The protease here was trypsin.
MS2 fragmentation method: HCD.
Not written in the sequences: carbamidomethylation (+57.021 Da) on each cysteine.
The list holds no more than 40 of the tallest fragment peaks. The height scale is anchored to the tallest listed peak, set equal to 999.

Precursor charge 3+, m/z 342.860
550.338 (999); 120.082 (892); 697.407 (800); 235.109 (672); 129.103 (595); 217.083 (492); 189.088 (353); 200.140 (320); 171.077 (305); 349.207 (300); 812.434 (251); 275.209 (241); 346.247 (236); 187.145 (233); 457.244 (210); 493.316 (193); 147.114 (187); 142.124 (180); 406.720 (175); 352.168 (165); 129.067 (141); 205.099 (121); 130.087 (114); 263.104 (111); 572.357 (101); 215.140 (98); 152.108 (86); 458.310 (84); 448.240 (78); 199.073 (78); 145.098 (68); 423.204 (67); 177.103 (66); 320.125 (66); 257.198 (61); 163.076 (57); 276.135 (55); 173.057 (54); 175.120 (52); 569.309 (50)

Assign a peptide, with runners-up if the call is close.
LTDFGFAKK - 99%

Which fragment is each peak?
- immonium F, 120.08
- y1-H2O, 129.10
- y1-NH3, 130.09
- y1, 147.11
- internal-FG-CO, 177.10
- a2, 187.15
- internal-TD-CO, 189.09
- internal-TD-H2O, 199.07
- internal-AK, 200.14
- internal-FG, 205.10
- b2, 215.14
- internal-TD, 217.08
- internal-DF-CO, 235.11
- y2-H2O, 257.20
- internal-DF, 263.10
- y2, 275.21
- internal-GFA, 276.14
- internal-DFG, 320.13
- y3, 346.25
- y6 2+, 349.21
- internal-FGF, 352.17
- y7 2+, 406.72
- internal-FGFA, 423.20
- y8-H2O 2+, 448.24
- y8 2+, 457.24
- y4, 493.32
- y5, 550.34
- y6, 697.41
- y7, 812.43